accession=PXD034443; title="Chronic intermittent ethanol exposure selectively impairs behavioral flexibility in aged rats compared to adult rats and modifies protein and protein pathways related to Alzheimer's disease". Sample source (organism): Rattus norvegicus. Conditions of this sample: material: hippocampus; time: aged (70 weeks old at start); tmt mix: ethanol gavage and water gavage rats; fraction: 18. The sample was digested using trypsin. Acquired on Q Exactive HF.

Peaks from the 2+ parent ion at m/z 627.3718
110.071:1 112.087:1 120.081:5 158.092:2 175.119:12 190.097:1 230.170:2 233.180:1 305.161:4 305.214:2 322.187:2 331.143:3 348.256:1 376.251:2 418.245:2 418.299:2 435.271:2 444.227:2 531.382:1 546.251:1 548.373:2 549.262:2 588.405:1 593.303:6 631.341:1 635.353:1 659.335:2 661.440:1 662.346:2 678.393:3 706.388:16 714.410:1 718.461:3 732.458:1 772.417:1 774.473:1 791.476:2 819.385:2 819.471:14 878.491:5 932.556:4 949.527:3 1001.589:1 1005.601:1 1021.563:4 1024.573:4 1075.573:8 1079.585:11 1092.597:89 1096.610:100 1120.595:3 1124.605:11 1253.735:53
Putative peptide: (tmtpro)-AC(cam)GLIIFR
Reliability: very high
Mods: a TMTpro tag on the N-terminus and carbamidomethylation on C2; Molecular formula: C51[13C]7H97N13[15N]2O13S; Theoretical neutral mass: 1252.7287 Da; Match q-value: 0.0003; Protein: Bis(5'-nucleosyl)-tetraphosphatase [asymmetrical] (Nudt2, Q6PEC0); Position in protein: 5-12; Organism: Rattus norvegicus; Measured neutral mass: 1252.729 Da; Order taken from the database: none
Fragment ions: y1 at 175.12; y2 at 322.19; y3 at 435.27; y5 at 661.44; y6 at 718.46; y7 at 878.49; b1 at 376.25; b3 at 593.30; b4 at 706.39; b5 at 819.47; b6 at 932.56; y1-NH3 at 158.09; y2-NH3 at 305.16; y3-NH3 at 418.25; a1 at 348.26; a4 at 678.39; a5 at 791.48; p at 1253.74; Imm-R-NH3 at 112.09; Imm-F at 120.08; tag ion at 305.21